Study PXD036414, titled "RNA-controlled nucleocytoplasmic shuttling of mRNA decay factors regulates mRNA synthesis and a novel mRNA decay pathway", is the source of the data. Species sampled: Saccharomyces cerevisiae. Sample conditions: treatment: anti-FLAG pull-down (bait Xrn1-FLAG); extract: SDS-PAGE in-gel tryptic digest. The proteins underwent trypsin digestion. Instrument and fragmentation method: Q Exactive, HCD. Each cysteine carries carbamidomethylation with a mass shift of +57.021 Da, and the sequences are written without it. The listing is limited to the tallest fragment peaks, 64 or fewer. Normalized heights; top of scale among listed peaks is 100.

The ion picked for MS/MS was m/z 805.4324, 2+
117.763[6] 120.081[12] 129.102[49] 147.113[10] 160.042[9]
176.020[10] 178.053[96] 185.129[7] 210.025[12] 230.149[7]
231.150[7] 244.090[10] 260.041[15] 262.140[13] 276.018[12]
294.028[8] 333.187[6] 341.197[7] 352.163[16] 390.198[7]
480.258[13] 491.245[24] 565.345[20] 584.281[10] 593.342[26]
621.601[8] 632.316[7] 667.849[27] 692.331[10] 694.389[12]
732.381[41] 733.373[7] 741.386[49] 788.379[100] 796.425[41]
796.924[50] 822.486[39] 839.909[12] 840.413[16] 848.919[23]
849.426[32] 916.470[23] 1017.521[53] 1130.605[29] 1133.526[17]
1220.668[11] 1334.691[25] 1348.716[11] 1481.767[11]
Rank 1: KFGFITKPAETQDK
Chance of being right: 99%
PTMs: none
Explained intensity: 69%
Source protein: 5'-3' exoribonuclease 1 (XRN1, P22147)
Position in protein: 826-839
Protein's organism: Saccharomyces cerevisiae
Neutral mass: 1608.850 Da
Stretches of unproven order: P8-E10
Matched peaks:
117.763[6](none) 120.081[12](immonium F) 129.102[49](y1-H2O) 147.113[10](y1) 160.042[9](none)
176.020[10](none) 178.053[96](none) 185.129[7](none) 210.025[12](none) 230.149[7](int TK)
231.150[7](none) 244.090[10](int QD) 260.041[15](none) 262.140[13](y2) 276.018[12](none)
294.028[8](none) 333.187[6](b3) 341.197[7](none) 352.163[16](int FGF) 390.198[7](y3)
480.258[13](b4) 491.245[24](y4) 565.345[20](a5) 584.281[10](none) 593.342[26](b5)
621.601[8](none) 632.316[7](none) 667.849[27](y12^2) 692.331[10](none) 694.389[12](b6)
732.381[41](b13^2) 733.373[7](none) 741.386[49](y13^2) 788.379[100](y7) 796.425[41](p-H2O^2)
796.924[50](p-NH3^2) 822.486[39](b7) 839.909[12](none) 840.413[16](none) 848.919[23](none)
849.426[32](none) 916.470[23](y8) 1017.521[53](y9) 1130.605[29](y10) 1133.526[17](none)
1220.668[11](b11) 1334.691[25](y12) 1348.716[11](b12) 1481.767[11](y13)